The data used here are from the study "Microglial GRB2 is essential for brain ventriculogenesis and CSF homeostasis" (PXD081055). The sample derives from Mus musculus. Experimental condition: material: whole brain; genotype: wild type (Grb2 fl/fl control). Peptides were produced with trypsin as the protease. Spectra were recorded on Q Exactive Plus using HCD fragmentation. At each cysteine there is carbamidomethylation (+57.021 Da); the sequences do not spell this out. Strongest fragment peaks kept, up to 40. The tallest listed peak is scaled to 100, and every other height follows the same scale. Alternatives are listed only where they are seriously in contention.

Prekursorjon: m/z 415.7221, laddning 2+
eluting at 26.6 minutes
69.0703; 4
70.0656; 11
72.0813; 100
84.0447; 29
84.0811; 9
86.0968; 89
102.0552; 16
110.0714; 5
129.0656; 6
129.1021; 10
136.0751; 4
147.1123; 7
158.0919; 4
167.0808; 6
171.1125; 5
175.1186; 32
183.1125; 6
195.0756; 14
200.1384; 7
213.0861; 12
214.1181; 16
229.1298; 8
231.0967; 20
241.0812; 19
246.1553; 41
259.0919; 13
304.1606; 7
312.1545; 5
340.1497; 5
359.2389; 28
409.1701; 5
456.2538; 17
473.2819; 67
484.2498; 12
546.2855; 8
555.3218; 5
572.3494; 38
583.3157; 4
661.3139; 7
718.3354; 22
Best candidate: EEVNIAR (99%)
Mods: none | Error: +0.3 ppm | Intensity explained: 76% | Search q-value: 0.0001 | From protein: Neuronal-specific septin-3 (Septin3, Q9Z1S5) | Protein positions: 156-162 | Organism: Mus musculus | Stretches of unproven order: none
Explained peaks:
y(1)	175.1186
y(2)	246.1553
y(3)	359.2389
y(4)	473.2819
y(5)	572.3494
b(2)	259.0919
y(1)-NH3	158.0919
y(2)-NH3	229.1298
y(4)-NH3	456.2538
y(5)-NH3	555.3218
b(2)-H2O	241.0812
b(3)-H2O	340.1497
a(1)	102.0552
a(2)	231.0967
internal VN	214.1181
imm(V)	72.0813
imm(E-H2O)	84.0447
imm(L/I)	86.0968